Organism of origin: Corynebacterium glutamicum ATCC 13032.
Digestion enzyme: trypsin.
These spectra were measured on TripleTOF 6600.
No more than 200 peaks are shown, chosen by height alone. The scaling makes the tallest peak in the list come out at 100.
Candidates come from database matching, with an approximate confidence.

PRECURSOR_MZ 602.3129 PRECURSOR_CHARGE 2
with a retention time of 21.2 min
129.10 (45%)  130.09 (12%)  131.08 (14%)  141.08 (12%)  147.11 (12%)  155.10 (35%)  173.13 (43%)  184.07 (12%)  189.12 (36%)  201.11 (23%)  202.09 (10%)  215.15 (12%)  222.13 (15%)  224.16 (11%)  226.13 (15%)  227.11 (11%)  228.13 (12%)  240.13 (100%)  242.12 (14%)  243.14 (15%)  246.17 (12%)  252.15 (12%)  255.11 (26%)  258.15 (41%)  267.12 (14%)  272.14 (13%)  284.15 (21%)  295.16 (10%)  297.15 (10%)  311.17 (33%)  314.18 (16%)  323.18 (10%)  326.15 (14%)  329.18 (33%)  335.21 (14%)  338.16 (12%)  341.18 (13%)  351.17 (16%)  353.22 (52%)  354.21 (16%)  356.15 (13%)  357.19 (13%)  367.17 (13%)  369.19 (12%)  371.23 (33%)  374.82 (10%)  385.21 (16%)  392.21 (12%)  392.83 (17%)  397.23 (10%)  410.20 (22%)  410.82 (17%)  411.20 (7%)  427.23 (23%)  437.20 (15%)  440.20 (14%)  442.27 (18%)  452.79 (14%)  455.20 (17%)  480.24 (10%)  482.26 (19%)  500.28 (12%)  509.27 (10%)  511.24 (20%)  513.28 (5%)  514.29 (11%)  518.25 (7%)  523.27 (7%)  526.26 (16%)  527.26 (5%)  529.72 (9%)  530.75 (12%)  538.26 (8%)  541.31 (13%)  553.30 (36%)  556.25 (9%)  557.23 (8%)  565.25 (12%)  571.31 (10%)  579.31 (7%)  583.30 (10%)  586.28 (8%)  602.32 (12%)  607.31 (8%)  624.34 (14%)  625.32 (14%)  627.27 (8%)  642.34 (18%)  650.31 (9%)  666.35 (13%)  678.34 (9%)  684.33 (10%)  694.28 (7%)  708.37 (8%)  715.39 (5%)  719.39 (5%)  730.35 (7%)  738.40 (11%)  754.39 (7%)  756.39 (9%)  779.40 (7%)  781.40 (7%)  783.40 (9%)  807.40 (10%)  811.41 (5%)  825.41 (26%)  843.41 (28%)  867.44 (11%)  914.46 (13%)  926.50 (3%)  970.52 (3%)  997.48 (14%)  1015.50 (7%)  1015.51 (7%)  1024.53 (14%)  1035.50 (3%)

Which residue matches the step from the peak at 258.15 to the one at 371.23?
The two peaks differ by 113.08; this matches leucine or isoleucine (L/I), residue mass 113.08.

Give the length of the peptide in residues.
It contains 13 residues.

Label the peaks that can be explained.
189.12: y2, 258.15: b2, 371.23: b3, 571.31: b5, 642.34: b6, 756.39: b8, 843.41: b9, 914.46: b10, 1015.50: b11, 240.13: b2-H2O, 353.22: b3-H2O, 482.26: b4-H2O, 553.30: b5-H2O, 624.34: b6-H2O, 625.32: b6-NH3, 341.18: b7-H2O^2, 825.41: b9-H2O, 997.48: b11-H2O, 385.21: internal-IEAA, 442.27: internal-KIEA

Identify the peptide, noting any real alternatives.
{"EKIEAAGGSATVA": 0.99}

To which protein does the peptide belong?
Large ribosomal subunit protein uL15 (rplO, P0C544), residues 136 to 148.

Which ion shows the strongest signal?
It is b2-H2O at m/z 240.13: the first 2 residues (EK), charge 1+ after loss of water.